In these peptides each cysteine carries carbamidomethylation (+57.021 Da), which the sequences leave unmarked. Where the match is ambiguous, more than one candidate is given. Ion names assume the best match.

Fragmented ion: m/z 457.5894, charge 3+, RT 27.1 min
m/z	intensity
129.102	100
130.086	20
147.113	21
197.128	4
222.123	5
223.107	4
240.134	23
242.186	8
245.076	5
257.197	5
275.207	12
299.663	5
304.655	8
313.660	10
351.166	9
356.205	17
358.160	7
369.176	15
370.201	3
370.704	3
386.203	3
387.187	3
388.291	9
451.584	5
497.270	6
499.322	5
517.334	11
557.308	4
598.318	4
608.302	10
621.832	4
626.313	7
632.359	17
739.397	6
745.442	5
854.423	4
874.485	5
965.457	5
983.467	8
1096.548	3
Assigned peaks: [(147.113, "y1 +K"), (275.207, "y2 +K"), (388.291, "y3 +L"), (517.334, "y4 +E"), (632.359, "y5 +D"), (745.442, "y6 +L"), (874.485, "y7 +E"), (240.134, "b2 +[Gln->pyro-Glu]-QK"), (369.176, "b3 +E"), (497.270, "b4 +K"), (626.313, "b5 +E"), (313.660, "b5(2+)"), (739.397, "b6 +L"), (370.201, "b6(2+)"), (854.423, "b7 +D"), (983.467, "b8 +E"), (1096.548, "b9 +L"), (129.102, "y1-H2O"), (130.086, "y1-NH3"), (257.197, "y2-H2O"), (499.322, "y4-H2O"), (557.308, "y9-H2O(2+)"), (222.123, "b2-H2O"), (223.107, "b2-NH3"), (351.166, "b3-H2O"), (608.302, "b5-H2O"), (304.655, "b5-H2O(2+)"), (965.457, "b8-H2O"), (598.318, "a5"), (451.584, "precursor-H2O(3+)"), (242.186, "int. LK"), (245.076, "int. DE"), (358.160, "int. ELD"), (387.187, "int. EKE")]
Plausible peptides:
1) [Gln->pyro-Glu]-QKEKELDELKK, very strong
Chemical formula: C60H103N15O21
Explained intensity: 91%
Bond coverage: 9 of 10
Protein match: Sodium/potassium-transporting ATPase subunit alpha-2 (ATP1A2, P50993)
Observed mass: 1369.746 Da

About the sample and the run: The specimen is from Homo sapiens. Experimental condition: clinical group: histologically normal; time: adult; material: frontal cortex; extract: basic reversed-phase peptide fractionation; method: basic reversed-phase fractionation, LTQ Orbitrap Elite; fraction: 03. Protein digestion was performed with trypsin. The fragments were produced by HCD.